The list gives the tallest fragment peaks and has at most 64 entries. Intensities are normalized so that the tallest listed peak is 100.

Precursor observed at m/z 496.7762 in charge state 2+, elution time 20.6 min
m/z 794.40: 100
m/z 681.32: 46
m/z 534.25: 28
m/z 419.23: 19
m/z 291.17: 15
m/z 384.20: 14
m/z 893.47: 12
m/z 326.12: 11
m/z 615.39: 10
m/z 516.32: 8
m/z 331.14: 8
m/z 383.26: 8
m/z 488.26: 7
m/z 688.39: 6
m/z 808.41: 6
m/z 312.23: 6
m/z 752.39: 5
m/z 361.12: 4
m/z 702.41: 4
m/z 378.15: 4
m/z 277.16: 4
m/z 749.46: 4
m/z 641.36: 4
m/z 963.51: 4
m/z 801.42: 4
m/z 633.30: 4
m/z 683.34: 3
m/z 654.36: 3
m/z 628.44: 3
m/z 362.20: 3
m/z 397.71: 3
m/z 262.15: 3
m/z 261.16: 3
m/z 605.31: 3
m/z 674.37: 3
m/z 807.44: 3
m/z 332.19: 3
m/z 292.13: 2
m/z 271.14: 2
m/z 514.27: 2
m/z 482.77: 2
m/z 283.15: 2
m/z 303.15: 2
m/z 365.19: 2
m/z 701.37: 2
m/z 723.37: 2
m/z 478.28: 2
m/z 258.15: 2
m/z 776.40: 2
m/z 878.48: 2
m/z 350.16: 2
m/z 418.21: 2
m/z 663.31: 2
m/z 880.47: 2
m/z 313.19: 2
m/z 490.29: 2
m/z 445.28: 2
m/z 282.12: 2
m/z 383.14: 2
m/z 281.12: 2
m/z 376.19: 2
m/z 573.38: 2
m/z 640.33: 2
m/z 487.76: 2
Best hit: VVLFDGASGK (prob. 99%)
Molecular formula: C45H73N11O14
Monoisotopic mass: 991.5338 Da
Intensity explained: 57%
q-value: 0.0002
Protein: Methionine synthase (metH, Q1DAW7)
Protein positions: 976-985
Organism: Myxococcus xanthus
Order not fixed by the main ion series: S8-K10
Labelled peaks: 291.17 (y3), 362.20 (y4), 419.23 (y5), 534.25 (y6), 681.32 (y7), 794.40 (y8), 397.71 (y8^2+), 893.47 (y9), 312.23 (b3), 663.31 (y7-H2O), 776.40 (y8-H2O), 488.26 (p-NH3^2+), 261.16 (int(LF)), 376.19 (int(LFD))

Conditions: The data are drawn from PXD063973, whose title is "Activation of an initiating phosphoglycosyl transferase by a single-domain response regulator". The sample is from Myxococcus xanthus DK 1622. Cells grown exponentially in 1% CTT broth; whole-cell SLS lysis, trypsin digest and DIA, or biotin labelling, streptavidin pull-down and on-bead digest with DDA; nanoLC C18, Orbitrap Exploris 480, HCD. Recorded for this sample: strain: DK1622 background; material: cells. enzyme=trypsin. These are HCD spectra acquired on Orbitrap Exploris 480.